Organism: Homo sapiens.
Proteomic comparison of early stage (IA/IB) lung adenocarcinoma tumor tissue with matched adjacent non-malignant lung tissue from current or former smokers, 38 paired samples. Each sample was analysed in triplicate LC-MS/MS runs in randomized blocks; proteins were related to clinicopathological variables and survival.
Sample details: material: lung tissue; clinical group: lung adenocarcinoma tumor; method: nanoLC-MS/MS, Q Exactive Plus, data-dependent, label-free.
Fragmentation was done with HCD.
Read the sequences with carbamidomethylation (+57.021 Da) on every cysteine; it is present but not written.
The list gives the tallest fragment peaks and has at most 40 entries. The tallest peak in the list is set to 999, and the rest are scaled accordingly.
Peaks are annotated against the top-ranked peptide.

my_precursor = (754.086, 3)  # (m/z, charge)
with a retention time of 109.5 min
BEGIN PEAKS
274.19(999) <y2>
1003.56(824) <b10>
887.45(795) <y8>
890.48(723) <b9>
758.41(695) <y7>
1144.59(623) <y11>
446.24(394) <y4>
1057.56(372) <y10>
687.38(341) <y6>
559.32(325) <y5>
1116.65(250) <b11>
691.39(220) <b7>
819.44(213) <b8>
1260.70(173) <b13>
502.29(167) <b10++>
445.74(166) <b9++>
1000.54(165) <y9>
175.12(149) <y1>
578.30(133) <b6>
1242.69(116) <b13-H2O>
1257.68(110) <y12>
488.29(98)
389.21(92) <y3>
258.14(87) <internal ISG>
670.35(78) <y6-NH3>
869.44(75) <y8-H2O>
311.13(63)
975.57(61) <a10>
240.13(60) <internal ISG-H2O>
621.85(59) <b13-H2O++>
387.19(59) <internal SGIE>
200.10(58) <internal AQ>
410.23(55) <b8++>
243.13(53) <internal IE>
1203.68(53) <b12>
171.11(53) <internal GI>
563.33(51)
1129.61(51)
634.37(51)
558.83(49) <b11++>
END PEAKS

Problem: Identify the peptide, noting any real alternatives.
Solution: GAQLAHIQALISGIEAQLGDVR
Confidence in the match: 0.99
Also possible: none close